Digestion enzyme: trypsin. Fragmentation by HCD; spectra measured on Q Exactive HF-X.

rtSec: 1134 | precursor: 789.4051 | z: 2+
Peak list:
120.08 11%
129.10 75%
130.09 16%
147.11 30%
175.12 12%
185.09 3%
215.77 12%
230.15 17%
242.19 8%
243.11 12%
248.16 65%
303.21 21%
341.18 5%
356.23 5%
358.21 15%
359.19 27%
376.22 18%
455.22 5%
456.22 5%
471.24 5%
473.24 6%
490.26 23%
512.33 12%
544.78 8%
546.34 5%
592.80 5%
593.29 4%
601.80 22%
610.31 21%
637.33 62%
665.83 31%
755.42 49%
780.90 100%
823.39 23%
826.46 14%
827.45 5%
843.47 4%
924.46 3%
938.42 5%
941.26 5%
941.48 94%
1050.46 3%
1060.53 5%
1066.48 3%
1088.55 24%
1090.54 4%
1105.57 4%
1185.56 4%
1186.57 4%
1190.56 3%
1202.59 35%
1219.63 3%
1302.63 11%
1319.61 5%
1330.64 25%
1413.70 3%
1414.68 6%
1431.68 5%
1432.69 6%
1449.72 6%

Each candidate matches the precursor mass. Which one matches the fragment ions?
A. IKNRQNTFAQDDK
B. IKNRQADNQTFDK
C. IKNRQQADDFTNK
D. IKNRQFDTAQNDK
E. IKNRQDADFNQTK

(E)

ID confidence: probable
Labelled peaks: parent-NH3++ (780.90); b8 (941.48); y1-H2O (129.10); y2 (248.16); y5 (637.33); b6 (755.42); b10 (1202.59); b11++ (665.83); y1 (147.11); y3-NH3 (359.19); b11 (1330.64); b9 (1088.55); y4 (490.26); y7 (823.39); b10++ (601.80); y3 (376.22); y2-H2O (230.15); y1-NH3 (130.09); y3-H2O (358.21); b7 (826.46); int NQ (243.11); b4 (512.33); immonium F (120.08); b2 (242.19); b9++ (544.78); y4-NH3 (473.24); b12-NH3 (1414.68); b3 (356.23); b8++ (471.24); y11-NH3 (1319.61); y8 (938.42); b10-H2O++ (592.80); b10-NH3++ (593.29); b10-NH3 (1185.56); b8-NH3 (924.46); b12-H2O (1413.70); y9 (1066.48)